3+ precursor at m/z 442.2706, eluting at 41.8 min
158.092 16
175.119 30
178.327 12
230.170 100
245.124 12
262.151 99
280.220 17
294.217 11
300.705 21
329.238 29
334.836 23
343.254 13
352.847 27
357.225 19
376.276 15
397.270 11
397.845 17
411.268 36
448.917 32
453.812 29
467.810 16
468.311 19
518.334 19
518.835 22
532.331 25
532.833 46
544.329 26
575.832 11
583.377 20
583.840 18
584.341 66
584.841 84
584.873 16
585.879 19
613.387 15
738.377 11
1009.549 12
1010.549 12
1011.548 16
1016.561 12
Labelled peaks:
175.119 → y1
262.151 → y2
738.377 → y6
294.217 → b1++
411.268 → b3++
467.810 → b4++
532.331 → b5++
158.092 → y1-NH3
245.124 → y2-NH3
230.170 → whole tag
468.311 → b4++ 13C
Best match: [+229.1629]-K[+229.1629]FSLESR (very strong)
Calculated monoisotopic mass: 1323.7916 Da
Precursor error: -1.3 ppm
Share of listed intensity explained: 35%
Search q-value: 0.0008
Protein: Obscurin (Obscn, A2AAJ9)
Precursor neutral mass: 1323.790 Da

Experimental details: Organism: Mus musculus. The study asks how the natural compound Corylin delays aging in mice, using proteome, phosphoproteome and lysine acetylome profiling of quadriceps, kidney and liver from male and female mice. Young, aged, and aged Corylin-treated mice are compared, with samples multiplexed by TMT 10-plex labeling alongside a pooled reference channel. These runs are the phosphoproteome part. Conditions of this sample: strain: C57BL/6J; material: quadriceps muscle; extract: TiO2 phosphopeptide enrichment (acetyl-lysine flow-through); sex: male; mixed groups: young, aged, aged + Corylin, pooled reference. Proteolytic enzyme: trypsin. Analysis was carried out on Orbitrap Fusion Lumos.